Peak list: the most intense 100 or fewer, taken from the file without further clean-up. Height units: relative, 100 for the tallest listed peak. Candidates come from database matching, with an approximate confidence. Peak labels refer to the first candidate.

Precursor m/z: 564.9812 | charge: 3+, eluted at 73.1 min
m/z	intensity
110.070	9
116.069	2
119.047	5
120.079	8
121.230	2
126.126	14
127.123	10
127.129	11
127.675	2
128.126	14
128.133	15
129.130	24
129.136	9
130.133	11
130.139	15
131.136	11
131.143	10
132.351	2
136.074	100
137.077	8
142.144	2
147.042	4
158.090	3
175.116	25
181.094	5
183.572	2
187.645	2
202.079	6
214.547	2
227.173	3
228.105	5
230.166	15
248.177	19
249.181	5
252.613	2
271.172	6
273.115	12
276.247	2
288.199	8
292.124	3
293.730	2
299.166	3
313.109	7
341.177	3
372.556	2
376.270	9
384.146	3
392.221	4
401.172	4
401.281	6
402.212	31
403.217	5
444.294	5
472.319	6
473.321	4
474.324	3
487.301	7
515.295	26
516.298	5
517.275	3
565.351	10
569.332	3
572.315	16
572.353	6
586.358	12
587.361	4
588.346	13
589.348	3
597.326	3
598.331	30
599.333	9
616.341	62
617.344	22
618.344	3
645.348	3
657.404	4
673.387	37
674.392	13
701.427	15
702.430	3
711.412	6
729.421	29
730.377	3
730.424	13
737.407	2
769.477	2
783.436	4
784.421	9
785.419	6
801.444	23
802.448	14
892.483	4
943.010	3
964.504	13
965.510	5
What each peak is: reporter ion 126.126, reporter ion 127.123, reporter ion 127.129, reporter ion 128.126, reporter ion 128.133, reporter ion 129.130, reporter ion 129.136, reporter ion 130.133, reporter ion 130.139, reporter ion 131.136, reporter ion 131.143, immonium Y 136.074, immonium Y iso1 137.077, y1-NH3 158.090, y1 175.116, internal-SN 202.079, internal-IL 227.173, intact tag 230.166, y2-NH3 271.172, internal-SNA 273.115, y2 288.199, internal-YQ 292.124, internal-NAI 299.166, y7-H2O^2 392.221, internal-QSNA 401.172, y3 401.281, b2 402.212, b2 iso1 403.217, y4 472.319, a3 487.301, b3 515.295, b3 iso1 516.298, y5-NH3 569.332, y5 586.358, y5 iso1 587.361, a4 588.346, a4 iso1 589.348, b4-H2O 598.331, b4-H2O iso1 599.333, b4 616.341, b4 iso1 617.344, b4 iso2 618.344, y6 673.387, y6 iso1 674.392, a5 701.427, a5 iso1 702.430, b5-H2O 711.412, b5 729.421, b5 iso1 730.424, y7-H2O 783.436, y7-NH3 784.421, y7-NH3 iso1 785.419, y7 801.444, y7 iso1 802.448, b6 892.483, y8 964.504, y8 iso1 965.510
Leading candidate: [TMT6plex]-GDLTLYQSNAILR (confident)
PTMs: a TMT 6/10/11-plex tag on the N-terminus
Mass error: -11.3 ppm
Explained intensity: 81%
Backbone bonds with an ion: 11 of 12
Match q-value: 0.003
Cleavage: one end was not made by the enzyme
Stretches of unproven order: G1-D2

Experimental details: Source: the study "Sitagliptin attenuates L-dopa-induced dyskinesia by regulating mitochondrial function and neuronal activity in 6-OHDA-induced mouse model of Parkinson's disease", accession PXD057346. Sample from Mus musculus. Sample conditions: run type: fraction series; material: striatum; mixed conditions: vehicle + L-dopa and sitagliptin + L-dopa; fraction: fraction 03. Digested with trypsin. Acquisition details: instrument Orbitrap Exploris 240, fragmentation HCD.